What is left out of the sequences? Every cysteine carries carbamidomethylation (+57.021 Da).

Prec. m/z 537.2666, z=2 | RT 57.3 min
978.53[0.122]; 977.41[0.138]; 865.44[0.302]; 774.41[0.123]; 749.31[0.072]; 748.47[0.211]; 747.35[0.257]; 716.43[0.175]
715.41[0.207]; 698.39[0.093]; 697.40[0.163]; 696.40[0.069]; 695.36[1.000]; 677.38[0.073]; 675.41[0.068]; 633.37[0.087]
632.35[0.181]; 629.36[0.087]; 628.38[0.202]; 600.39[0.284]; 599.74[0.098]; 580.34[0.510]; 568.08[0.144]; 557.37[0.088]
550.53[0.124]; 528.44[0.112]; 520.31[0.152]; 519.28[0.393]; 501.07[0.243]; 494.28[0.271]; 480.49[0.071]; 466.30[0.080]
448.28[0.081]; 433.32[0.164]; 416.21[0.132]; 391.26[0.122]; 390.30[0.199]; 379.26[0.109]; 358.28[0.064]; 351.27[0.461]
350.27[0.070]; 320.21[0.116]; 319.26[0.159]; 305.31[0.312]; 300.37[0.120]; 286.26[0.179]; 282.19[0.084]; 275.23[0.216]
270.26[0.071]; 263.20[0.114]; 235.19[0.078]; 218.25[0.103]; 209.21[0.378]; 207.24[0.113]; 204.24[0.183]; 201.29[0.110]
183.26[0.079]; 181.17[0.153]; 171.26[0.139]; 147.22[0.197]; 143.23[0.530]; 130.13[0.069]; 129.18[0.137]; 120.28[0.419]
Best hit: [-17.0265]-QPGLDFQSAK
Match probability: 99%
Close rivals: none close
Modified residues: cyclisation to pyroglutamate on the N-terminus
Elemental formula: C48H72N12O16
Calculated mass: 1072.5189 Da
Precursor error: -0.3 ppm
Explained intensity: 42%
Cleavages seen: 7 of 9
Residues whose order the peaks leave open: Q1-P2, G3-L4
Matched peaks:
immonium F	120.28
y1-18	129.18
y1	147.22
a2	181.17
b2	209.21
y2	218.25
y3	305.31
a4	351.27
b4	379.26
y4	433.32
a5	466.30
b5	494.28
precursor-18^2	528.44
y5	580.34
y6-18	677.38
y6	695.36
y6 isotope	696.40
y8	865.44

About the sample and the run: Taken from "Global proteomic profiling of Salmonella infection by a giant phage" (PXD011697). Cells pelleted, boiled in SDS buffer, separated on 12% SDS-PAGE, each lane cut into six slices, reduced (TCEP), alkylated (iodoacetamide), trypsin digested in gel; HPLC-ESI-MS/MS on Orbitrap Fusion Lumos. Conditions of this sample: organism: Salmonella enterica serovar Typhimurium; material: cells; medium: M9CA medium with glucose. For digestion, trypsin was used. Source instrument: Orbitrap Fusion Lumos. Fragment masses are of low resolution, good to about 0.5 m/z.